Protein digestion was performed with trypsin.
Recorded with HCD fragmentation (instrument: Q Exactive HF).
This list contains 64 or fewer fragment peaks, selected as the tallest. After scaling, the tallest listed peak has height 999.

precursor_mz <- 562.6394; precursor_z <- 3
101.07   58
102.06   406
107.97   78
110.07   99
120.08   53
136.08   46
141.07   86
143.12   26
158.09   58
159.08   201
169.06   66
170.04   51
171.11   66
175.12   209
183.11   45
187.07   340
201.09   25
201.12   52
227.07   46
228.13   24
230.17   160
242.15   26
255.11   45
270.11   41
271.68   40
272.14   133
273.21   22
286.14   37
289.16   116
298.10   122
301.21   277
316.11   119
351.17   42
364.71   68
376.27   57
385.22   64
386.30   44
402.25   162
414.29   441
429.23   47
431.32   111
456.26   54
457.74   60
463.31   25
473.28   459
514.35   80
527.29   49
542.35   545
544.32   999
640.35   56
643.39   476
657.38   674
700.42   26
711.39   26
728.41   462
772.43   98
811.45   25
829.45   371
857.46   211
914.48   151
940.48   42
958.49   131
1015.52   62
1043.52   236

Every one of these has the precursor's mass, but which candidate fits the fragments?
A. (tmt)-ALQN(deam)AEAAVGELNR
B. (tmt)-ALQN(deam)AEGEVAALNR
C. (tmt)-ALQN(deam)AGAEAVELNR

B, that is, (tmt)-ALQN(deam)AEGEVAALNR.

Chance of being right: 0.99
Fragment annotation:
mz,ion
101.07,imm Q
102.06,imm E
143.12,internal VA-CO
158.09,y1-NH3
159.08,internal N(deam)A-CO
171.11,internal VA
175.12,y1
187.07,internal N(deam)A
201.09,internal AE
228.13,internal LN
230.17,tag ion
242.15,internal LQ
272.14,y2-NH3
273.21,a1
286.14,internal GEV
289.16,y2
298.10,internal N(deam)AE-H2O
301.21,b1
316.11,internal N(deam)AE
385.22,y3-NH3
386.30,a2
402.25,y3
414.29,b2
456.26,y4-NH3
473.28,y4
514.35,a3
527.29,y5-NH3
542.35,b3
544.32,y5
640.35,b4-NH3
643.39,y6
657.38,b4
700.42,a5
711.39,b5-NH3
728.41,b5
772.43,y7
811.45,y8-H2O
829.45,y8
857.46,b6
914.48,b7
940.48,y9-H2O
958.49,y9
1015.52,a8
1043.52,b8